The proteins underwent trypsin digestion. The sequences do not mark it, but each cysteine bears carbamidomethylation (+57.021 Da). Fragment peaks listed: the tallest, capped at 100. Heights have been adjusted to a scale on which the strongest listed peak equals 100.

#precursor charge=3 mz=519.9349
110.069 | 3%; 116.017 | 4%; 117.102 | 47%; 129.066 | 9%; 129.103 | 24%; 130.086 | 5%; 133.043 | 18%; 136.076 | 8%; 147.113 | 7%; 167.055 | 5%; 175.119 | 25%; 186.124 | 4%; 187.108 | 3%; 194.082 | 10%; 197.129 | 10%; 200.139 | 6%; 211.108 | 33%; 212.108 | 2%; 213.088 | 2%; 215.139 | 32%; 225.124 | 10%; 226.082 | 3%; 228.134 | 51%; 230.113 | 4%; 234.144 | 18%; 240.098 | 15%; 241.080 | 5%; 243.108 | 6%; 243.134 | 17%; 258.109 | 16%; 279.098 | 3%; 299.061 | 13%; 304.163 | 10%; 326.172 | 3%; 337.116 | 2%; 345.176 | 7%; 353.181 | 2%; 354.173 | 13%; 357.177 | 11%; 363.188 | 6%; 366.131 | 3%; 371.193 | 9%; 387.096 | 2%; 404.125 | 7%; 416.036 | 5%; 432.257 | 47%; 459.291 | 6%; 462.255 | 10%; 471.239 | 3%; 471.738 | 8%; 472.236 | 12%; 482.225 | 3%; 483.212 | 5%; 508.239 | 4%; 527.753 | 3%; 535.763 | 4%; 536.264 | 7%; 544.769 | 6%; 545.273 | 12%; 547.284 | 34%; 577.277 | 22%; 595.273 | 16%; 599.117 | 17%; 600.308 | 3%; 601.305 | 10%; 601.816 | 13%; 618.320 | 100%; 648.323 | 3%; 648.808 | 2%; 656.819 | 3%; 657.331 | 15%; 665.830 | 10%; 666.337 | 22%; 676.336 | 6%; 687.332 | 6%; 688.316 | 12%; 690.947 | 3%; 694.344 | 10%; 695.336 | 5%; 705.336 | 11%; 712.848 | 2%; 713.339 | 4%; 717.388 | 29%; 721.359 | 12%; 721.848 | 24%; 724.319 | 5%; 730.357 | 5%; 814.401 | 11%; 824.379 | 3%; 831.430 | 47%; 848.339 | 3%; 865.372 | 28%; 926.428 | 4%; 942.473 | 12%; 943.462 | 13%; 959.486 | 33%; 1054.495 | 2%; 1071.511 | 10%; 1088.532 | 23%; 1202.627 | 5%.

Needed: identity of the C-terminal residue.
R, that is, arginine.

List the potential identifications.
1) VQELEQNVADKER - almost certain

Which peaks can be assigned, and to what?
175.12 y(1), 200.14 a(2), 211.11 b(2)-NH3, 215.14 internal-EL-CO, 225.12 internal-EL-H2O, 228.13 b(2), 230.11 internal-QE-CO, 240.10 internal-QE-H2O, 243.11 internal-QN, 243.13 internal-EL, 258.11 internal-QE, 304.16 y(2), 353.18 internal-QEL-H2O, 357.18 b(3), 371.19 internal-QEL, 432.26 y(3), 471.24 y(8)-H2O²⁺, 471.74 y(8)-NH3²⁺, 535.76 y(9)-H2O²⁺, 544.77 y(9)²⁺, 547.28 y(4), 600.31 y(5)-H2O, 618.32 y(5), 665.83 y(11)²⁺, 717.39 y(6), 814.40 y(7)-NH3, 824.38 b(7)-NH3, 831.43 y(7), 959.49 y(8), 1071.51 y(9)-NH3, 1088.53 y(9)
Likely co-fragmented peptide: TKYDSVCQDVESK (3+), giving 147.11 y(1), 234.14 y(2), 363.19 y(3), 462.26 y(4), 508.24 b(4), 595.27 b(5), 694.34 b(6), 705.34 y(6), 865.37 y(7)